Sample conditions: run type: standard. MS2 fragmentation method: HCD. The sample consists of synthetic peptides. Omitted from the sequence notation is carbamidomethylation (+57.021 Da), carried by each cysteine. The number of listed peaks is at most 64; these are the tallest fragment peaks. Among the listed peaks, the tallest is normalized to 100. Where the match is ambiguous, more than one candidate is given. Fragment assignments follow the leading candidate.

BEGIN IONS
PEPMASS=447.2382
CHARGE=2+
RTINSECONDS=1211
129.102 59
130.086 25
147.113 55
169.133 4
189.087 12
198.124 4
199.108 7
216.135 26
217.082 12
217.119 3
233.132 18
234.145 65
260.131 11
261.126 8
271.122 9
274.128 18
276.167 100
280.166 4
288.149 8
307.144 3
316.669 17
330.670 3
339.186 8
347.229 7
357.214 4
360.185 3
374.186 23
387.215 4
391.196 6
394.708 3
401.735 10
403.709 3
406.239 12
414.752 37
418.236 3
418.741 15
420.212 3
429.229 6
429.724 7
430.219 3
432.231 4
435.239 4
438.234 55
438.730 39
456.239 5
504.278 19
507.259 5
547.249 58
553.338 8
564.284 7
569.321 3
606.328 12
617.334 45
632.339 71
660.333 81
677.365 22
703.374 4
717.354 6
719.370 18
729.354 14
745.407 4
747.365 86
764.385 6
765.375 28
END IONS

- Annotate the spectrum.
  129.102 → y1-H2O
130.086 → y1-NH3
147.113 → y1
216.135 → y2-H2O
217.119 → y2-NH3
234.145 → y2
271.122 → b2-NH3
274.128 → b4 2+
288.149 → b2
330.670 → b5 2+
347.229 → y3
374.186 → b6 2+
387.215 → b3
438.234 → p-H2O 2+
438.730 → p-NH3 2+
507.259 → y4
547.249 → b4
606.328 → y5
632.339 → a5
660.333 → b5
719.370 → a6
729.354 → b6-H2O
745.407 → y6-NH3
747.365 → b6

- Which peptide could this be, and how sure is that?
  MRVCISK
Reliability: 98%

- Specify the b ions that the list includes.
  b2, b3, b4, b5 and b6.

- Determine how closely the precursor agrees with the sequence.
  The computed m/z is 447.2384; the error is therefore -0.5 ppm.